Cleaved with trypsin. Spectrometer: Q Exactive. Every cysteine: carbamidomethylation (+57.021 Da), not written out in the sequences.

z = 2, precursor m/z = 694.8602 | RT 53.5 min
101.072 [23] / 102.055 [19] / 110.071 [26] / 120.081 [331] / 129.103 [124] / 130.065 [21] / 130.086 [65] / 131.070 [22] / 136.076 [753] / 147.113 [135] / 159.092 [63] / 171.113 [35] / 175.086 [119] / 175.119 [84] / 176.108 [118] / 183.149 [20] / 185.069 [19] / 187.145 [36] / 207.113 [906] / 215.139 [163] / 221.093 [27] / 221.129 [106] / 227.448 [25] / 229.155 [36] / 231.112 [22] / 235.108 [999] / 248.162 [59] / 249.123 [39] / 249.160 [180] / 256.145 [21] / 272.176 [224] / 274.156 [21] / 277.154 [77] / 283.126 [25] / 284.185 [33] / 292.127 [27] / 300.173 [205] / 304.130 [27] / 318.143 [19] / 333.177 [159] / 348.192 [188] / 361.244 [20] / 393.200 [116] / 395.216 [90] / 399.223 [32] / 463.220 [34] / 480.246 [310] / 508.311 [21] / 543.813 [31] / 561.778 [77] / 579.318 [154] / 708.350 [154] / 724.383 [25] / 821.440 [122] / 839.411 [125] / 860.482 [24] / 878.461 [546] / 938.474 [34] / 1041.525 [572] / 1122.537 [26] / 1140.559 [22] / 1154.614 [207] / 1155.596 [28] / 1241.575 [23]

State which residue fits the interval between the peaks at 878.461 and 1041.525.
The gap amounts to 163.064; the matching residue is tyrosine (Y) at residue mass 163.063.

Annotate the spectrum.
235.108 b(2) | 207.113 a(2) | 136.076 imm Y | 1041.525 y(9) | 878.461 y(8) | 120.081 imm F | 480.246 y(4) | 1154.614 y(10) | 348.192 b(3) | 249.160 internal YI-CO | 333.177 y(3) | 708.350 y(6) | 579.318 y(5) | 147.113 y(1) | 129.103 y(1)-H2O | 821.440 y(7) | 277.154 internal YI | 130.086 y(1)-NH3 | 171.113 internal GL | 463.220 y(4)-NH3 | 399.223 internal GLEV | 221.093 internal YG | 102.055 imm E

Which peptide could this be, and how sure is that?
AYIYGLEVFGEK [confident, 99%]